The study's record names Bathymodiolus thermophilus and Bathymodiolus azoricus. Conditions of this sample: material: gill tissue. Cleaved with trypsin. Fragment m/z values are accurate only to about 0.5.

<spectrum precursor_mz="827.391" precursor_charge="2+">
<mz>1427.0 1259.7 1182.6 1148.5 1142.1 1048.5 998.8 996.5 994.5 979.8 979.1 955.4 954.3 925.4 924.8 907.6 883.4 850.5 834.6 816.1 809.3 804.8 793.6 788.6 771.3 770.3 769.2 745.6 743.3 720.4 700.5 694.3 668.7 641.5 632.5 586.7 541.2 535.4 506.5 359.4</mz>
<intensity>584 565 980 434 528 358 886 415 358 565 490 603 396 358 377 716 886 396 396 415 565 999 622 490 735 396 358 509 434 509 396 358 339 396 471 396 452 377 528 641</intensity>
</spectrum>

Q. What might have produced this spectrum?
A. DVAWDIANYTDATAK
Certainty: very strong, 99%
Lower-ranked matches: none

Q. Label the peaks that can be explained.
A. 769.2 -> y7, 883.4 -> y8 +N, 954.3 -> y9 +A, 1182.6 -> y11 +DI, 720.4 -> y13^2+ +AW, 700.5 -> b6, 771.3 -> b7 +A, 1048.5 -> b9 +NY

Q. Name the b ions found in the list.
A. b6, b7 and b9.

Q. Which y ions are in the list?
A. y7, y8, y9, y11 and y13.